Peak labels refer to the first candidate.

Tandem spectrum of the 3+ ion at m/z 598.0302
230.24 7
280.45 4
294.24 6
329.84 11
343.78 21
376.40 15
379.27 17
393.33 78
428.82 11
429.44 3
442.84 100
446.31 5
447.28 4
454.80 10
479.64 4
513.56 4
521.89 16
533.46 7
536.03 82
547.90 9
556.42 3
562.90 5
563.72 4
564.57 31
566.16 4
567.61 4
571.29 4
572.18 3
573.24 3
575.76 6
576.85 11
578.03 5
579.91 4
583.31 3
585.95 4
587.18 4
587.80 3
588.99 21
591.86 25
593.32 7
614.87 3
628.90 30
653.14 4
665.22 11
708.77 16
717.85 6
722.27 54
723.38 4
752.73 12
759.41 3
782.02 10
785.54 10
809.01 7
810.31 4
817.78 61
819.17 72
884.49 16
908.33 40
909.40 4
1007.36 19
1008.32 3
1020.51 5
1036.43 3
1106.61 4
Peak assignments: y3 +EC[Carbamidomethyl]K[TMT6plex] (665.22), y4 +G (722.27), y5 +W (908.33), y5^2 (454.80), y6 +V (1007.36), y7 +V (1106.61), b1 +[TMT6plex]-K[TMT6plex] (587.18), b1^2 (294.24), b2^2 +V (343.78), b3 +V (785.54), b3^2 (393.33), b4 +V (884.49), b4^2 (442.84), b5^2 +W (536.03), b6^2 +G (564.57), b7^2 +E (628.90), b8^2 +C[Carbamidomethyl] (708.77), prec-H2O^3 (591.86), y4 M+1 (723.38), y5 M+1 (909.40), y6 M+1 (1008.32)
First choice: [TMT6plex]-K[TMT6plex]VVVWGEC[Carbamidomethyl]K[TMT6plex]
Certainty: 99%
Lower-ranked matches: nothing close
Elemental formula: C74[13C]12H141N16[15N]3O19S; Mass error: +0.1 ppm; Bond coverage: 8 of 8; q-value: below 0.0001; Source protein: Elongator complex protein 2 (Elp2, Q91WG4); Species: Mus musculus

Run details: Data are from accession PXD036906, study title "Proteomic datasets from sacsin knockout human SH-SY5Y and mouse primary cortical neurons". Taxon: Mus musculus. The digesting enzyme was trypsin. These are CID spectra. The fragment scans are low resolution (about ±0.5 m/z).